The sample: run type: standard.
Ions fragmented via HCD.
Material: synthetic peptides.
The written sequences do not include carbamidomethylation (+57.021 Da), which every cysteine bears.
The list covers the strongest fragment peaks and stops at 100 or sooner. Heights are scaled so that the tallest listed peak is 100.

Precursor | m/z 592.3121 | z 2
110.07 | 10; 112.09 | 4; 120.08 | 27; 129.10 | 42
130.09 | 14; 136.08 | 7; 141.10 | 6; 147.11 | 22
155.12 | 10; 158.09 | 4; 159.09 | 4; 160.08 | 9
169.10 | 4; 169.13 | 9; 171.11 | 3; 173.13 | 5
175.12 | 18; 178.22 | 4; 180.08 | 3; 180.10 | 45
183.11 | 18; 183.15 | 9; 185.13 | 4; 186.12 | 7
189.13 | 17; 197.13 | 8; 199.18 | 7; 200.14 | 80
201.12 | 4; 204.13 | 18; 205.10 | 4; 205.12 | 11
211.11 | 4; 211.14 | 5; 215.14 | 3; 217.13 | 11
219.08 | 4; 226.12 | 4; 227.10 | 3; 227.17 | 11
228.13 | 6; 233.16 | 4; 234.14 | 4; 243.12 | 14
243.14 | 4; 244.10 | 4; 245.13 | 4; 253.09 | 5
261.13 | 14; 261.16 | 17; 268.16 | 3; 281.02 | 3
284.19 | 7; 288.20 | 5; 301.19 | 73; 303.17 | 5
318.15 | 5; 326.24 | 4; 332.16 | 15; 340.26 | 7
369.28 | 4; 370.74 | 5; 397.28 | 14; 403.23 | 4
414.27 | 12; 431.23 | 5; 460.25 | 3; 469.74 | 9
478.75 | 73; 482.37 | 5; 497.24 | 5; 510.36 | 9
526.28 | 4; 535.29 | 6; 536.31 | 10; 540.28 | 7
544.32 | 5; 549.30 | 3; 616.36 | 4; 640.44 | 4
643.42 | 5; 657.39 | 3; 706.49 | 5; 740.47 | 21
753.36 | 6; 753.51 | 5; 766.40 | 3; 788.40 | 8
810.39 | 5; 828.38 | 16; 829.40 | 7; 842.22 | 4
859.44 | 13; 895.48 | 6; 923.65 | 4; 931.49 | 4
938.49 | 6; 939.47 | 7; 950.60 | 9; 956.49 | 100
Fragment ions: 112.09 = immonium R-NH3, 129.10 = y1-H2O, 130.09 = y1-NH3, 147.11 = y1, 186.12 = y2-H2O, 200.14 = a2, 204.13 = y2, 211.11 = b2-NH3, 226.12 = PAG internal, 228.13 = b2, 243.14 = y3-H2O, 261.16 = y3, 403.23 = y5, 460.25 = y6, 469.74 = y11-H2O 2+, 478.75 = y11 2+, 526.28 = y12-H2O 2+, 535.29 = y12 2+, 788.40 = y9, 859.44 = y10, 938.49 = y11-H2O, 939.47 = y11-NH3, 956.49 = y11
Putative peptide: NLPAGRDGAAGGK
Est. probability: 99%
Modifications: none
Molecular formula: C48H82N18O17
Calculated monoisotopic mass: 1182.6105 Da
Error: -0.7 ppm
Matched intensity: 41%